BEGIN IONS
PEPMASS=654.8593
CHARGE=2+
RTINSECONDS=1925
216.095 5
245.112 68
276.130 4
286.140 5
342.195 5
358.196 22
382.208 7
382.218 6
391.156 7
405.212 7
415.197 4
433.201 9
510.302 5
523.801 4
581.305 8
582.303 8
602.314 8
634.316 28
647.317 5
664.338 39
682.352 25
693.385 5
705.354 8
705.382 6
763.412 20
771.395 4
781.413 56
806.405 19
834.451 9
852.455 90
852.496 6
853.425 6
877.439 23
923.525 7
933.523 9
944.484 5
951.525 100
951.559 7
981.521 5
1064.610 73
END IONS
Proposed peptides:
* IHTSAATVAVLPE | 0.99
Calculated monoisotopic mass: 1307.7085 Da | Mass error: -3.4 ppm | Bonds covered: 6 of 12 | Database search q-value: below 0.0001 | From protein: Peptide chain release factor 1 (prfA, Q9A9V5) | Protein positions: 192-204 | Protein's organism: Caulobacter vibrioides | Measured neutral mass: 1307.704 Da | Termini: one end was not made by the enzyme
Assignments:
951.53  b10
852.46  b9
1064.61  b11
245.11  y2
781.41  b8
664.34  b7-H2O
682.35  b7
358.20  y3
763.41  b8-H2O
933.52  b10-H2O
834.45  b9-H2O
581.31  b6
382.21  b8-H2O(2+)
923.53  a10
523.80  b11-H2O(2+)

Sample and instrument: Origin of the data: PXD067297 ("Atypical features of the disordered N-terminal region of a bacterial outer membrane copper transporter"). Sample: Caulobacter vibrioides NA1000. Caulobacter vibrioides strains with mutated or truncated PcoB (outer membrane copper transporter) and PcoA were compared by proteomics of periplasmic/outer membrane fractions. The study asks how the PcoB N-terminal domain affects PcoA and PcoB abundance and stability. The sample: strain: NA1000; medium: PYE. Digestion protease: trypsin. Data were collected on timsTOF Pro.